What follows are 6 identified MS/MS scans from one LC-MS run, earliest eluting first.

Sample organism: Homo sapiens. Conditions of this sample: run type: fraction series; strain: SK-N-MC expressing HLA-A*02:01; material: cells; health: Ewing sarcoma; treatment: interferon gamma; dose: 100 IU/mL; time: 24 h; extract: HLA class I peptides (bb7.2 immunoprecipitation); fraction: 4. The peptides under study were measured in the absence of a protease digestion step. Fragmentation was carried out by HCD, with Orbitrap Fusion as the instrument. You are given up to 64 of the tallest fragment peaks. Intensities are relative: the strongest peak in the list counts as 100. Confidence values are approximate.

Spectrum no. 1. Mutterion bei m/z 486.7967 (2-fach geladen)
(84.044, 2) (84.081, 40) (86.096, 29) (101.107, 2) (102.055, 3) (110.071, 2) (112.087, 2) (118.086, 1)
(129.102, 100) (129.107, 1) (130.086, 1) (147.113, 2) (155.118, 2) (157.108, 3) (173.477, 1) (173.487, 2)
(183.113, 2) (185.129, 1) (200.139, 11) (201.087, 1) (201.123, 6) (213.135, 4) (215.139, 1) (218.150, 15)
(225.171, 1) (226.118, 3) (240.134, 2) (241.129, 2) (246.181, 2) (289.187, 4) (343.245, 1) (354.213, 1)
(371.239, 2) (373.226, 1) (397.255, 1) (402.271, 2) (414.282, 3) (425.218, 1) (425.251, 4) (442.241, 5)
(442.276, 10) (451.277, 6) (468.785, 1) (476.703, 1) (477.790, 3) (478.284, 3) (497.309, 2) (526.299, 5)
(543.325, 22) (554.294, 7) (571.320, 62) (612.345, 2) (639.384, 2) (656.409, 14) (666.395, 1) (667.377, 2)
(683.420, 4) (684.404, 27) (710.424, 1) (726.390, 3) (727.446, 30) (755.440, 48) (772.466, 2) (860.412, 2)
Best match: RTLAEIAKA
How sure: firm
Peaks accounted for:
(84.044, 2)[E-H2O immonium] (84.081, 40)[K-NH3 immonium] (86.096, 29)[L/I immonium] (101.107, 2)[K immonium] (102.055, 3)[E immonium] (110.071, 2)[n/a] (112.087, 2)[R-NH3 immonium] (118.086, 1)[n/a]
(129.102, 100)[n/a] (129.107, 1)[n/a] (130.086, 1)[n/a] (147.113, 2)[n/a] (155.118, 2)[n/a] (157.108, 3)[n/a] (173.477, 1)[n/a] (173.487, 2)[n/a]
(183.113, 2)[n/a] (185.129, 1)[internal-LA] (200.139, 11)[y2-H2O] (201.087, 1)[internal-AE] (201.123, 6)[y2-NH3] (213.135, 4)[n/a] (215.139, 1)[internal-TL] (218.150, 15)[y2]
(225.171, 1)[n/a] (226.118, 3)[n/a] (240.134, 2)[n/a] (241.129, 2)[b2-NH3] (246.181, 2)[n/a] (289.187, 4)[y3] (343.245, 1)[a3] (354.213, 1)[b3-NH3]
(371.239, 2)[b3] (373.226, 1)[n/a] (397.255, 1)[n/a] (402.271, 2)[y4] (414.282, 3)[a4] (425.218, 1)[n/a] (425.251, 4)[b4-NH3] (442.241, 5)[n/a]
(442.276, 10)[b4] (451.277, 6)[n/a] (468.785, 1)[n/a] (476.703, 1)[n/a] (477.790, 3)[parent-H2O++] (478.284, 3)[parent-NH3++] (497.309, 2)[n/a] (526.299, 5)[n/a]
(543.325, 22)[a5] (554.294, 7)[b5-NH3] (571.320, 62)[b5] (612.345, 2)[n/a] (639.384, 2)[n/a] (656.409, 14)[a6] (666.395, 1)[b6-H2O] (667.377, 2)[b6-NH3]
(683.420, 4)[n/a] (684.404, 27)[b6] (710.424, 1)[n/a] (726.390, 3)[n/a] (727.446, 30)[a7] (755.440, 48)[b7] (772.466, 2)[n/a] (860.412, 2)[n/a]

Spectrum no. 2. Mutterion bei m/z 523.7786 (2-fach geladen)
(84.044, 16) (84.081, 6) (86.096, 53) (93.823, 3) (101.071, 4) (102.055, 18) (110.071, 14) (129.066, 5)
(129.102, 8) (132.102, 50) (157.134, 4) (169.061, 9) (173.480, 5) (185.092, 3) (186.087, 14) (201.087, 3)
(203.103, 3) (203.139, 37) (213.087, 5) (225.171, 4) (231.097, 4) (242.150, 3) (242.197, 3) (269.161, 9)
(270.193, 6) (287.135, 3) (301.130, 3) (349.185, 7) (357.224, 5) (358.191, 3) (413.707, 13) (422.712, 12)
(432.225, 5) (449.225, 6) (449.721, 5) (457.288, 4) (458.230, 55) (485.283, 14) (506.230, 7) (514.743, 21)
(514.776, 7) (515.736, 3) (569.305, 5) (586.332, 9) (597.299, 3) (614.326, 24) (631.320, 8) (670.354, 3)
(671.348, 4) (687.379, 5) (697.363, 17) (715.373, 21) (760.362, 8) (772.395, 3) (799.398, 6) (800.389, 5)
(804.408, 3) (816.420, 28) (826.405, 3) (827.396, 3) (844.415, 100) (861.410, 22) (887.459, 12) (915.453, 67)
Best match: RLSQETEAL
How sure: firm
Peaks accounted for:
(84.044, 16)[E-H2O immonium] (84.081, 6)[n/a] (86.096, 53)[L/I immonium] (93.823, 3)[n/a] (101.071, 4)[Q immonium] (102.055, 18)[E immonium] (110.071, 14)[n/a] (129.066, 5)[n/a]
(129.102, 8)[n/a] (132.102, 50)[y1] (157.134, 4)[n/a] (169.061, 9)[n/a] (173.480, 5)[n/a] (185.092, 3)[n/a] (186.087, 14)[n/a] (201.087, 3)[internal-EA]
(203.103, 3)[internal-ET-CO] (203.139, 37)[y2] (213.087, 5)[internal-ET-H2O] (225.171, 4)[n/a] (231.097, 4)[internal-ET] (242.150, 3)[n/a] (242.197, 3)[a2] (269.161, 9)[n/a]
(270.193, 6)[b2] (287.135, 3)[n/a] (301.130, 3)[n/a] (349.185, 7)[b6-H2O++] (357.224, 5)[b3] (358.191, 3)[b6++] (413.707, 13)[b7-H2O++] (422.712, 12)[b7++]
(432.225, 5)[n/a] (449.225, 6)[b8-H2O++] (449.721, 5)[b8-NH3++] (457.288, 4)[a4] (458.230, 55)[b8++] (485.283, 14)[b4] (506.230, 7)[n/a] (514.743, 21)[n/a]
(514.776, 7)[parent-H2O++] (515.736, 3)[n/a] (569.305, 5)[n/a] (586.332, 9)[a5] (597.299, 3)[b5-NH3] (614.326, 24)[b5] (631.320, 8)[n/a] (670.354, 3)[n/a]
(671.348, 4)[n/a] (687.379, 5)[a6] (697.363, 17)[b6-H2O] (715.373, 21)[b6] (760.362, 8)[n/a] (772.395, 3)[n/a] (799.398, 6)[n/a] (800.389, 5)[n/a]
(804.408, 3)[n/a] (816.420, 28)[a7] (826.405, 3)[b7-H2O] (827.396, 3)[b7-NH3] (844.415, 100)[b7] (861.410, 22)[n/a] (887.459, 12)[a8] (915.453, 67)[b8]
Probable second peptide in the scan: GQTEAQYHL (2+, m/z 523.75): b2 (186.087), y2 (269.161), b3 (287.135), y3 (432.225), y5 (631.320), y6 (760.362), y7 (861.410)

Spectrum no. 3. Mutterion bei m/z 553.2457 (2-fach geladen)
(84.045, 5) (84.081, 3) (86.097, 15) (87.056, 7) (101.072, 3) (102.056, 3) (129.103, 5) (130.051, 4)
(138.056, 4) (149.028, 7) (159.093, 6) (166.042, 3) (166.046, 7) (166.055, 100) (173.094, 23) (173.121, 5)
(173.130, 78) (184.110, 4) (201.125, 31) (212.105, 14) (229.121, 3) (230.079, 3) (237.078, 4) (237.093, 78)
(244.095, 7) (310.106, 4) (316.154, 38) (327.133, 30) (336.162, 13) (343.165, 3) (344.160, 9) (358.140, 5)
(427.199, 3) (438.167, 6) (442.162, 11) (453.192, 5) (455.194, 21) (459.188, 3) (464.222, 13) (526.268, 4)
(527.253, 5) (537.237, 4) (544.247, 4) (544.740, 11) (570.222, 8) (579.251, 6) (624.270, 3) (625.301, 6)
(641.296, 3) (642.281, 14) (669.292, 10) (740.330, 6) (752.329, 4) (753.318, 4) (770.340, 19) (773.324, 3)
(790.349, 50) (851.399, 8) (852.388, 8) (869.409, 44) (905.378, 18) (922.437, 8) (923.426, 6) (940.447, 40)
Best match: SLDPNDQVAM(+15.99)
How sure: firm
Peaks accounted for:
(84.045, 5)[Q-NH3 immonium] (84.081, 3)[n/a] (86.097, 15)[L/I immonium] (87.056, 7)[N immonium] (101.072, 3)[Q immonium] (102.056, 3)[y1-CH4SO] (129.103, 5)[n/a] (130.051, 4)[n/a]
(138.056, 4)[n/a] (149.028, 7)[n/a] (159.093, 6)[n/a] (166.042, 3)[n/a] (166.046, 7)[n/a] (166.055, 100)[y1] (173.094, 23)[y2-CH4SO] (173.121, 5)[n/a]
(173.130, 78)[a2] (184.110, 4)[internal-PN-CO] (201.125, 31)[b2] (212.105, 14)[internal-PN] (229.121, 3)[internal-LD] (230.079, 3)[internal-ND] (237.078, 4)[n/a] (237.093, 78)[y2]
(244.095, 7)[internal-DQ] (310.106, 4)[n/a] (316.154, 38)[b3] (327.133, 30)[internal-DPN] (336.162, 13)[y3] (343.165, 3)[internal-DQV] (344.160, 9)[n/a] (358.140, 5)[internal-NDQ]
(427.199, 3)[n/a] (438.167, 6)[n/a] (442.162, 11)[internal-DPND] (453.192, 5)[n/a] (455.194, 21)[internal-PNDQ] (459.188, 3)[n/a] (464.222, 13)[y4] (526.268, 4)[n/a]
(527.253, 5)[b5] (537.237, 4)[n/a] (544.247, 4)[parent-H2O++] (544.740, 11)[parent-NH3++] (570.222, 8)[n/a] (579.251, 6)[y5] (624.270, 3)[b6-H2O] (625.301, 6)[internal-PNDQVA]
(641.296, 3)[n/a] (642.281, 14)[b6] (669.292, 10)[n/a] (740.330, 6)[n/a] (752.329, 4)[b7-H2O] (753.318, 4)[b7-NH3] (770.340, 19)[b7] (773.324, 3)[y7-NH3]
(790.349, 50)[y7] (851.399, 8)[b8-H2O] (852.388, 8)[b8-NH3] (869.409, 44)[b8] (905.378, 18)[y8] (922.437, 8)[b9-H2O] (923.426, 6)[b9-NH3] (940.447, 40)[b9]

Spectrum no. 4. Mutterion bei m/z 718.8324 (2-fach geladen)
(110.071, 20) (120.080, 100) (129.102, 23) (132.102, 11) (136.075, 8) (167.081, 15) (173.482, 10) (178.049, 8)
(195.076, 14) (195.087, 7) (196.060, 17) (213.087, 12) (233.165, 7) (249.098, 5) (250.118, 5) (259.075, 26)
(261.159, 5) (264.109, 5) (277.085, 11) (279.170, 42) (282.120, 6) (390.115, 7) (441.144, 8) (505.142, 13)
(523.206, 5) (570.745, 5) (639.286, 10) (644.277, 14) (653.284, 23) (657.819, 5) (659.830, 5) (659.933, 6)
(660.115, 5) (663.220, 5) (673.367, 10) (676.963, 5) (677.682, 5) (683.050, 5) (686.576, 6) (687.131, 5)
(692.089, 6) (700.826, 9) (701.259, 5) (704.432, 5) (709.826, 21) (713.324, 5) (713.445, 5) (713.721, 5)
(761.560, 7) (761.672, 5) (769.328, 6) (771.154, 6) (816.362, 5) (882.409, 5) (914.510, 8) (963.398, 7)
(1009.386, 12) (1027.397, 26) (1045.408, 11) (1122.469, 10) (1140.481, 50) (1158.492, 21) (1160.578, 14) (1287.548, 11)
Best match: EM(+15.99)MDLQHGSLFL
How sure: firm
Peaks accounted for:
(110.071, 20)[H immonium] (120.080, 100)[F immonium] (129.102, 23)[n/a] (132.102, 11)[y1] (136.075, 8)[n/a] (167.081, 15)[n/a] (173.482, 10)[n/a] (178.049, 8)[n/a]
(195.076, 14)[n/a] (195.087, 7)[internal-HG] (196.060, 17)[n/a] (213.087, 12)[b2-CH4SO] (233.165, 7)[n/a] (249.098, 5)[n/a] (250.118, 5)[n/a] (259.075, 26)[b2-H2O]
(261.159, 5)[y2-H2O] (264.109, 5)[internal-HGS-H2O] (277.085, 11)[b2] (279.170, 42)[y2] (282.120, 6)[internal-HGS] (390.115, 7)[b3-H2O] (441.144, 8)[n/a] (505.142, 13)[b4-H2O]
(523.206, 5)[b9++] (570.745, 5)[b10-H2O++] (639.286, 10)[n/a] (644.277, 14)[b11-H2O++] (653.284, 23)[b11++] (657.819, 5)[n/a] (659.830, 5)[n/a] (659.933, 6)[n/a]
(660.115, 5)[n/a] (663.220, 5)[n/a] (673.367, 10)[y6] (676.963, 5)[n/a] (677.682, 5)[n/a] (683.050, 5)[n/a] (686.576, 6)[n/a] (687.131, 5)[n/a]
(692.089, 6)[n/a] (700.826, 9)[n/a] (701.259, 5)[n/a] (704.432, 5)[n/a] (709.826, 21)[parent-H2O++] (713.324, 5)[n/a] (713.445, 5)[n/a] (713.721, 5)[n/a]
(761.560, 7)[n/a] (761.672, 5)[n/a] (769.328, 6)[n/a] (771.154, 6)[n/a] (816.362, 5)[n/a] (882.409, 5)[n/a] (914.510, 8)[y8] (963.398, 7)[n/a]
(1009.386, 12)[n/a] (1027.397, 26)[b9-H2O] (1045.408, 11)[b9] (1122.469, 10)[n/a] (1140.481, 50)[b10-H2O] (1158.492, 21)[b10] (1160.578, 14)[y10] (1287.548, 11)[b11-H2O]

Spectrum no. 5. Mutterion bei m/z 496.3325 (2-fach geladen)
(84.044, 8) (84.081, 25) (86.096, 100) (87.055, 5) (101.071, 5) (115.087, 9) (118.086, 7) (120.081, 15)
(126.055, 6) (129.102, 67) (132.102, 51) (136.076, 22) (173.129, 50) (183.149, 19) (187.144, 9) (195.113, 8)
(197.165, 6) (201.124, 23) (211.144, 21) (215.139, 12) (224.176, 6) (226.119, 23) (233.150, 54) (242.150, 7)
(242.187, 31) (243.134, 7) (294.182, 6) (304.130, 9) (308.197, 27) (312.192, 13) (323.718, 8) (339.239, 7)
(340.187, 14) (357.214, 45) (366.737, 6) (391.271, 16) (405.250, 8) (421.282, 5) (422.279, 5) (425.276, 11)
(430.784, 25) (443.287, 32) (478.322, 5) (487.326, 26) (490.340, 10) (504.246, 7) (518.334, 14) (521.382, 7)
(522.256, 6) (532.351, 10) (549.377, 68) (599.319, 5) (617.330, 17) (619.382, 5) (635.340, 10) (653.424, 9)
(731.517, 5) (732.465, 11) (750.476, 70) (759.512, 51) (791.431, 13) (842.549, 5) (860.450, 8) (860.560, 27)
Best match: KLPPLPLTL
How sure: firm
Peaks accounted for:
(84.044, 8)[n/a] (84.081, 25)[K-NH3 immonium] (86.096, 100)[L/I immonium] (87.055, 5)[n/a] (101.071, 5)[n/a] (115.087, 9)[n/a] (118.086, 7)[n/a] (120.081, 15)[n/a]
(126.055, 6)[n/a] (129.102, 67)[n/a] (132.102, 51)[y1] (136.076, 22)[n/a] (173.129, 50)[n/a] (183.149, 19)[internal-LP-CO] (187.144, 9)[n/a] (195.113, 8)[internal-PP]
(197.165, 6)[n/a] (201.124, 23)[n/a] (211.144, 21)[internal-LP] (215.139, 12)[y2-H2O] (224.176, 6)[b2-H2O] (226.119, 23)[n/a] (233.150, 54)[y2] (242.150, 7)[n/a]
(242.187, 31)[b2] (243.134, 7)[n/a] (294.182, 6)[internal-PLT-H2O] (304.130, 9)[n/a] (308.197, 27)[internal-LPP] (312.192, 13)[internal-PLT] (323.718, 8)[b6++] (339.239, 7)[b3]
(340.187, 14)[n/a] (357.214, 45)[n/a] (366.737, 6)[n/a] (391.271, 16)[n/a] (405.250, 8)[internal-PPLP] (421.282, 5)[internal-LPPL] (422.279, 5)[n/a] (425.276, 11)[y4-H2O]
(430.784, 25)[b8++] (443.287, 32)[y4] (478.322, 5)[n/a] (487.326, 26)[parent-H2O++] (490.340, 10)[n/a] (504.246, 7)[n/a] (518.334, 14)[internal-PPLPL] (521.382, 7)[a5]
(522.256, 6)[n/a] (532.351, 10)[b5-NH3] (549.377, 68)[b5] (599.319, 5)[n/a] (617.330, 17)[n/a] (619.382, 5)[internal-PPLPLT] (635.340, 10)[n/a] (653.424, 9)[y6]
(731.517, 5)[a7] (732.465, 11)[y7-H2O] (750.476, 70)[y7] (759.512, 51)[b7] (791.431, 13)[n/a] (842.549, 5)[b8-H2O] (860.450, 8)[n/a] (860.560, 27)[b8]

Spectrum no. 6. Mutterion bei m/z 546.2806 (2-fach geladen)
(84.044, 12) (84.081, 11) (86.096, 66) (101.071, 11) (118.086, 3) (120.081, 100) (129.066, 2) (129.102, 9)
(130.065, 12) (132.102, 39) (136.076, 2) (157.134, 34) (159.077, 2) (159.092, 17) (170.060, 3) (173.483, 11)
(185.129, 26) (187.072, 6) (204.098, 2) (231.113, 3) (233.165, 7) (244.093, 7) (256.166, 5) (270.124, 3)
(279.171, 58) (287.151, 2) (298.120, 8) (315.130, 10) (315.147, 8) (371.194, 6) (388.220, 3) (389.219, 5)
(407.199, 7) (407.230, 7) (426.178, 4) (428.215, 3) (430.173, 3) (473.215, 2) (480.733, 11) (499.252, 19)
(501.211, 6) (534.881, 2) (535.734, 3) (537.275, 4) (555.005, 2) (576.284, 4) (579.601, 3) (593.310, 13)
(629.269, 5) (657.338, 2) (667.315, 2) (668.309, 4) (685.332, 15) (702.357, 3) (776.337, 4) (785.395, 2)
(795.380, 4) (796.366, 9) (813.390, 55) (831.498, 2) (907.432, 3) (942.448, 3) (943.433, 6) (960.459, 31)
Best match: ALADQWQFL
How sure: firm
Peaks accounted for:
(84.044, 12)[Q-NH3 immonium] (84.081, 11)[n/a] (86.096, 66)[L/I immonium] (101.071, 11)[Q immonium] (118.086, 3)[n/a] (120.081, 100)[F immonium] (129.066, 2)[n/a] (129.102, 9)[n/a]
(130.065, 12)[n/a] (132.102, 39)[y1] (136.076, 2)[n/a] (157.134, 34)[a2] (159.077, 2)[internal-AD-CO] (159.092, 17)[W immonium] (170.060, 3)[n/a] (173.483, 11)[n/a]
(185.129, 26)[b2] (187.072, 6)[internal-AD] (204.098, 2)[n/a] (231.113, 3)[n/a] (233.165, 7)[n/a] (244.093, 7)[internal-DQ] (256.166, 5)[b3] (270.124, 3)[n/a]
(279.171, 58)[y2] (287.151, 2)[internal-QW-CO] (298.120, 8)[n/a] (315.130, 10)[internal-ADQ] (315.147, 8)[internal-QW] (371.194, 6)[b4] (388.220, 3)[n/a] (389.219, 5)[y3-H2O]
(407.199, 7)[n/a] (407.230, 7)[y3] (426.178, 4)[n/a] (428.215, 3)[internal-LADQ] (430.173, 3)[internal-DQW] (473.215, 2)[n/a] (480.733, 11)[n/a] (499.252, 19)[b5]
(501.211, 6)[internal-ADQW] (534.881, 2)[n/a] (535.734, 3)[n/a] (537.275, 4)[parent-H2O++] (555.005, 2)[n/a] (576.284, 4)[y4-NH3] (579.601, 3)[n/a] (593.310, 13)[y4]
(629.269, 5)[n/a] (657.338, 2)[a6] (667.315, 2)[b6-H2O] (668.309, 4)[b6-NH3] (685.332, 15)[b6] (702.357, 3)[n/a] (776.337, 4)[n/a] (785.395, 2)[a7]
(795.380, 4)[b7-H2O] (796.366, 9)[b7-NH3] (813.390, 55)[b7] (831.498, 2)[n/a] (907.432, 3)[y7] (942.448, 3)[b8-H2O] (943.433, 6)[b8-NH3] (960.459, 31)[b8]